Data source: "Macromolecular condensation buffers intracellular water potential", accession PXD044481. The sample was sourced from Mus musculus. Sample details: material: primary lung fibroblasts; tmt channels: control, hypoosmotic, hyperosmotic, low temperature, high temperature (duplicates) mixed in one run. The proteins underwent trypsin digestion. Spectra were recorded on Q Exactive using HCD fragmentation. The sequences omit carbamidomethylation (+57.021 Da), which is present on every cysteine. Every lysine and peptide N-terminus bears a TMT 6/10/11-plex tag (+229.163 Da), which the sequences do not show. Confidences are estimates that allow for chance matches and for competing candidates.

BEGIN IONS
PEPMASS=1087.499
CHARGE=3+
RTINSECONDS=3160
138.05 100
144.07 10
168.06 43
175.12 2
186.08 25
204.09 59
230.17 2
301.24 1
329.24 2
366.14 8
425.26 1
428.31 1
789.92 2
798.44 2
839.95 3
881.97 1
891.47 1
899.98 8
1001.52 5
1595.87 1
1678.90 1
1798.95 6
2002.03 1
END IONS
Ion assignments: 138.05 (ox HexNAc fragment), 144.07 (ox HexNAc fragment), 168.06 (ox HexNAc-2H2O), 175.12 (y1+), 186.08 (ox HexNAc-H2O), 204.09 (ox HexNAc), 230.17 (tag ion), 301.24 (a1+), 329.24 (b1+), 366.14 (ox HexHexNAc), 425.26 (y3+), 428.31 (b2+), 798.44 (Y0++), 899.98 (Y1++), 1001.52 (Y2++), 1595.87 (Y0+), 1798.95 (Y1+), 2002.03 (Y2+)
Match: VVN[+1663.6082]STTGPGEHLR picked at isotope +1 (highly likely, 90%)
Mods: an N-glycan of composition HexNAc5Hex4 on N3
Molecular formula: C129[13C]4H220N25[15N]O67
Matched intensity: 97%
Backbone bonds with an ion: 4 of 12
Protein: Thrombospondin-1 (Thbs1, P35441)
Protein positions: 1065-1077
Protein's organism: Mus musculus
Neutral mass: 3259.475 Da (M+1 peak)
Order not fixed by the main ion series: N3-E10, H11-L12